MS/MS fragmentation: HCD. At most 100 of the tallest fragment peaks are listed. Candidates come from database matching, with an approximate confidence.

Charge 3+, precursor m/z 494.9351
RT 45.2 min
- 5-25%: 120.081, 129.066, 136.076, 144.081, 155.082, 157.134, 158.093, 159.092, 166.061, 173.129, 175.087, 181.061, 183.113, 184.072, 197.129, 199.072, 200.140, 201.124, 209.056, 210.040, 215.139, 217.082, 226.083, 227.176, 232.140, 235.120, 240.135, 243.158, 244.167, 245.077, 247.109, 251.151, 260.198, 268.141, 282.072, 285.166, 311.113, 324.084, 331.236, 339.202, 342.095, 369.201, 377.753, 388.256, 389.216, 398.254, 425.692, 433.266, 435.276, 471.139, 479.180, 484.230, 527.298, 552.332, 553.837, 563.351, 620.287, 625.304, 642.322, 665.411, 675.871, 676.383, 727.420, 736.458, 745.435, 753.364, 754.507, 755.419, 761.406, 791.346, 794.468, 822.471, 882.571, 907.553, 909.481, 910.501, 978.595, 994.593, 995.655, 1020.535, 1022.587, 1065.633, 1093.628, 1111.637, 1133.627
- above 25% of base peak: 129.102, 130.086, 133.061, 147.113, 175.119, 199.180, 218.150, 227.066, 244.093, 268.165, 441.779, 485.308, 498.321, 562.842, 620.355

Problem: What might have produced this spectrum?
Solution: DQDEIQRLPGLAK, probability 99%

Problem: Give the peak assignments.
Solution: 129.102 y1-H2O+ | 130.086 y1-NH3+ | 147.113 y1+ | 200.140 y2-H2O+ | 201.124 y2-NH3+ | 218.150 y2+ | 226.083 b2-H2O+ | 227.066 b2-NH3+ | 243.158 y5++ | 244.093 b2+ | 268.165 internal LPG | 331.236 y3+ | 339.202 internal PGLA | 342.095 b3-NH3+ | 377.753 y7++ | 388.256 y4+ | 398.254 internal IQR | 433.266 y8-NH3++ | 441.779 y8++ | 471.139 b4-NH3+ | 485.308 y5+ | 498.321 y9++ | 527.298 internal EIQR | 553.837 y10-H2O++ | 562.842 y10++ | 620.355 y11++ | 675.871 y12-NH3++

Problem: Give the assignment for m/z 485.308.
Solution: That's y5+ at m/z 485.308, in other words the last 5 residues (PGLAK), charge 1+.